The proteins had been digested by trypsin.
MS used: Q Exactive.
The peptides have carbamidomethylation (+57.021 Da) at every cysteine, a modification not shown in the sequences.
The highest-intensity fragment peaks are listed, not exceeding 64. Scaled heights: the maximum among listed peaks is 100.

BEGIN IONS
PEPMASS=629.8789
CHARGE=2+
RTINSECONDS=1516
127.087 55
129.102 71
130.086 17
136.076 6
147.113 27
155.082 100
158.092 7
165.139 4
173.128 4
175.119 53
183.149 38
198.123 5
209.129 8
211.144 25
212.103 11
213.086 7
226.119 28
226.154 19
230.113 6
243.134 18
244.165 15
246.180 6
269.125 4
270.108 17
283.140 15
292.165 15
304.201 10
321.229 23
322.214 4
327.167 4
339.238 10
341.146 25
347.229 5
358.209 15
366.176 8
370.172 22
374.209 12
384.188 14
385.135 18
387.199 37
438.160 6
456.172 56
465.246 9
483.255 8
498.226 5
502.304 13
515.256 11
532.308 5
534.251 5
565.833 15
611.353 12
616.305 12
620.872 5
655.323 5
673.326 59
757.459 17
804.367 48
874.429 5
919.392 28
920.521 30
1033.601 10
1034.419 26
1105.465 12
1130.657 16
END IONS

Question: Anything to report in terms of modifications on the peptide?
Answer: Negative.

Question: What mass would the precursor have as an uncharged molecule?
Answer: A neutral mass of 1257.743 Da follows from (m/z − 1.00728) × 2.

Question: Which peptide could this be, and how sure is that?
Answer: KPIYKPGQTVK
Confidence: confident, 99%

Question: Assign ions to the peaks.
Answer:
| m/z | ion |
|---|---|
| 129.102 | y1-H2O |
| 130.086 | y1-NH3 |
| 136.076 | imm(Y) |
| 147.113 | y1 |
| 209.129 | b2-NH3 |
| 226.154 | b2 |
| 246.180 | y2 |
| 283.140 | internal PGQ |
| 321.229 | b3-H2O |
| 322.214 | b3-NH3 |
| 339.238 | b3 |
| 347.229 | y3 |
| 374.209 | internal PIY |
| 384.188 | internal PGQT |
| 483.255 | internal PGQTV |
| 502.304 | b4 |
| 532.308 | y5 |
| 565.833 | y10 2+ |
| 611.353 | y6-H2O |
| 620.872 | prec-H2O 2+ |
| 757.459 | y7 |
| 920.521 | y8 |
| 1033.601 | y9 |
| 1130.657 | y10 |

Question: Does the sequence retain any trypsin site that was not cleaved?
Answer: No site was missed.